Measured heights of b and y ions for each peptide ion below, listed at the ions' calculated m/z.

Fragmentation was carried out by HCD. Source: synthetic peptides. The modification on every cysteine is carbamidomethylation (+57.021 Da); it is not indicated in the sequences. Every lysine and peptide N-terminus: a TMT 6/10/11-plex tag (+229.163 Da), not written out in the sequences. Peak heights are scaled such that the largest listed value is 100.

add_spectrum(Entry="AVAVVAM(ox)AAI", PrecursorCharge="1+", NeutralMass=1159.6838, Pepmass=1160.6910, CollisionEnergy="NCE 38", peaks={301.207: (33, "b1"), 400.276: (43, "b2"), 471.313: (100, "b3"), 570.381: (83, "b4"), 669.450: (46, "b5"), 740.487: (32, "b6"), 887.522: (4, "b7"), 958.559: (2, "b8")})

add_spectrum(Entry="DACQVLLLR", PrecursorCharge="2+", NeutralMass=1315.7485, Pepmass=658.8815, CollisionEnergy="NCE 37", peaks={175.119: (100, "y1"), 288.203: (11, "y2"), 345.197: (43, "b1"), 401.287: (9, "y3"), 416.234: (16, "b2"), 514.371: (11, "y4"), 576.265: (24, "b3"), 613.440: (6, "y5"), 704.323: (87, "b4"), 741.498: (10, "y6"), 803.392: (96, "b5"), 901.529: (15, "y7"), 916.476: (78, "b6"), 972.566: (72, "y8"), 1029.560: (34, "b7"), 1142.644: (13, "b8")})

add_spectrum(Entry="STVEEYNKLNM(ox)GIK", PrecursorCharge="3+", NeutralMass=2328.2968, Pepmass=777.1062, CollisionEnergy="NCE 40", peaks={317.202: (44, "b1"), 376.276: (100, "y1"), 418.250: (50, "b2"), 489.360: (17, "y2"), 517.318: (36, "b3"), 546.381: (56, "y3"), 639.404: (3, "y7^2"), 646.361: (55, "b4"), 693.417: (3, "y4"), 705.387: (57, "b8^2"), 761.930: (35, "b9^2"), 775.404: (63, "b5"), 807.460: (4, "y5"), 818.951: (26, "b10^2"), 892.469: (3, "b11^2"), 920.544: (3, "y6"), 920.979: (2, "b12^2"), 938.467: (26, "b6"), 977.521: (3, "b13^2"), 1052.510: (27, "b7"), 1409.768: (5, "b8"), 1954.036: (6, "b13")})

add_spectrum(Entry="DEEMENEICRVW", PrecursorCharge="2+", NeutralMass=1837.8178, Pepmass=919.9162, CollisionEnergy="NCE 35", peaks={205.097: (19, "y1"), 304.166: (15, "y2"), 345.197: (96, "b1"), 460.267: (16, "y3"), 474.240: (53, "b2"), 603.282: (69, "b3"), 620.297: (17, "y4"), 733.381: (35, "y5"), 734.323: (34, "b4"), 768.337: (100, "b10^2"), 817.871: (28, "b11^2"), 862.424: (11, "y6"), 863.365: (49, "b5"), 976.467: (30, "y7"), 977.408: (34, "b6"), 1105.510: (14, "y8"), 1106.451: (69, "b7"), 1219.535: (29, "b8"), 1236.550: (23, "y9"), 1365.593: (17, "y10"), 1379.566: (7, "b9"), 1494.635: (28, "y11")})

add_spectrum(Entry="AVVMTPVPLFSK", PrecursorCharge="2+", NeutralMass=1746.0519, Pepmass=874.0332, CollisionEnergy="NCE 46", peaks={301.207: (100, "b1"), 376.276: (18, "y1"), 400.276: (93, "b2"), 463.308: (20, "y2"), 499.344: (63, "b3"), 610.376: (16, "y3"), 630.385: (25, "b4"), 723.460: (4, "y4"), 731.432: (11, "b5"), 820.513: (21, "y5"), 927.553: (2, "b7"), 1016.634: (1, "y7")})